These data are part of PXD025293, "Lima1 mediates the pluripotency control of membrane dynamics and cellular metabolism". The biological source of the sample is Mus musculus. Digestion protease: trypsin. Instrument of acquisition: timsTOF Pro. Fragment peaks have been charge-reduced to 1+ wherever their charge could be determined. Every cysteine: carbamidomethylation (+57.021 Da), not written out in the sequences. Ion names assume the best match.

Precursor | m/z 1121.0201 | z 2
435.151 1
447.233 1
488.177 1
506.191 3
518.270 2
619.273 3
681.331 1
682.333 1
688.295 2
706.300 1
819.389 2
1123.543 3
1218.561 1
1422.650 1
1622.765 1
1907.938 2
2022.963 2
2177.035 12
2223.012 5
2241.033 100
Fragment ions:
  447.233 y4+
  518.270 y5+ +A
  681.331 y6+ +Y
  1218.561 y11+
  1422.650 y13+ +GF
  1622.765 y15+ +SL
  1907.938 y18+ +TAI
  2022.963 y19+ +D
  435.151 b4+
  506.191 b5+ +A
  619.273 b6+ +I
  706.300 b7+ +S
  819.389 b8+ +L
  488.177 b5-H2O+
  688.295 b7-H2O+
  2241.033 precursor+
Suggested sequence: AM[+15.9949]DTAISLGFNSAQHYAGGWK
Estimated confidence: very strong
Also possible: none found
Modified residues: oxidation on M2
Chemical formula: C99H145N27O31S
Calculated monoisotopic mass: 2240.0321 Da
Intensity explained: 85%
Backbone bonds with an ion: 11 of 20
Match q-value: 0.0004
Protein's organism: Mus musculus
Precursor neutral mass: 2240.026 Da
Order not shown by the fragments: A1-M2, G9-F10, N11-H15, G18-K21